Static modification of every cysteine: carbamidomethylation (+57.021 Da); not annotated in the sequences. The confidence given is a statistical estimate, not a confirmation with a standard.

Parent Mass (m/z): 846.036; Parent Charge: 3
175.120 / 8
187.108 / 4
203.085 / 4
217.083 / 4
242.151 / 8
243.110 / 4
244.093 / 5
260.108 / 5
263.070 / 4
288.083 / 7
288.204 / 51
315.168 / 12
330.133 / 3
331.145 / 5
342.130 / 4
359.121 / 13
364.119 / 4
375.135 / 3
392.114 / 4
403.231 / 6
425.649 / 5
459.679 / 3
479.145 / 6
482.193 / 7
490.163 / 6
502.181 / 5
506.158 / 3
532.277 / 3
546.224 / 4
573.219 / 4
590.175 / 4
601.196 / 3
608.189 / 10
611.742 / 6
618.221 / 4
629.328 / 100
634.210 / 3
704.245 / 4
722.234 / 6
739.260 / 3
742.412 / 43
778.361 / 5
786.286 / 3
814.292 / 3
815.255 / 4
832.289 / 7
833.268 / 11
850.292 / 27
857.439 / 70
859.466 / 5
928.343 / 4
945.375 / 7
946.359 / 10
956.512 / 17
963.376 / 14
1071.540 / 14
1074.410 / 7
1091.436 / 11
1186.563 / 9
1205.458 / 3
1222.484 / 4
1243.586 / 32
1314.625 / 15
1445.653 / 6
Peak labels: 175.120 = y1, 203.085 = internal MA, 217.083 = b2, 242.151 = internal QI, 243.110 = internal NQ, 244.093 = internal EN, 260.108 = internal QM, 263.070 = internal M[Oxidation]D, 288.083 = internal GDD, 288.204 = y2, 315.168 = y5^2, 330.133 = internal DDV, 331.145 = internal QMA, 342.130 = internal PED, 359.121 = internal DEN, 364.119 = b3, 375.135 = internal MAGD, 392.114 = internal EM[Oxidation]D, 403.231 = y3, 479.145 = b4, 506.158 = internal M[Oxidation]DEN, 532.277 = y4, 590.175 = b5-H2O, 608.189 = b5, 629.328 = y5, 722.234 = b6, 742.412 = y6, 778.361 = y14-H2O^2, 833.268 = b7-NH3, 850.292 = b7, 857.439 = y7, 946.359 = b8-NH3, 956.512 = y8, 963.376 = b8, 1071.540 = y9, 1074.410 = b9-NH3, 1091.436 = b9, 1186.563 = y10, 1205.458 = b10-NH3, 1222.484 = b10, 1243.586 = y11, 1314.625 = y12, 1445.653 = y13
Interpretation: SEM[Oxidation]DENQIQMAGDDVDLPEDLR (near certain)
Molecular formula: C101H162N28O44S2; Explained intensity: 86%; Bonds covered: 20 of 21; Precursor neutral mass: 2535.086 Da

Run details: The material is from Homo sapiens. The digesting enzyme was trypsin. How were the ions fragmented? By HCD.